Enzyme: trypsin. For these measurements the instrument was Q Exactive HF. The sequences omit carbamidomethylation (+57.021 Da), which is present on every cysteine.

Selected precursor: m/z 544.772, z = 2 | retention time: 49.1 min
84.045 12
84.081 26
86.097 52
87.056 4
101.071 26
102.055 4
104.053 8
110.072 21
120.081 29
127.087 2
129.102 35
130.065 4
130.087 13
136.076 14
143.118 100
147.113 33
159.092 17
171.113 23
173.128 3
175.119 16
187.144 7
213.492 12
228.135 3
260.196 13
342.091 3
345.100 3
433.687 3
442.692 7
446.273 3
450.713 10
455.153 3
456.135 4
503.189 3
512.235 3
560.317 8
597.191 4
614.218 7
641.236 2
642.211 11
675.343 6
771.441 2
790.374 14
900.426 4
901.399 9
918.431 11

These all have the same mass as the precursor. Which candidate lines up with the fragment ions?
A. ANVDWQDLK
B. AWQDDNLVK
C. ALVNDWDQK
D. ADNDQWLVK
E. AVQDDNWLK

Option E. Counting the matched b and y ions gives 2 for A, 1 for B, 1 for C, 1 for D and 8 for E.

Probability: 0.99
Labelled peaks: Q-NH3 immonium 84.045, K-NH3 immonium 84.081, L/I immonium 86.097, N immonium 87.056, Q immonium 101.071, y1-H2O 129.102, y1-NH3 130.087, a2 143.118, y1 147.113, W immonium 159.092, b2 171.113, internal-VQ 228.135, y2 260.196, y3 446.273, y7-H2O++ 450.713, y4 560.317, y5 675.343, y6 790.374, y7-H2O 900.426, y7-NH3 901.399, y7 918.431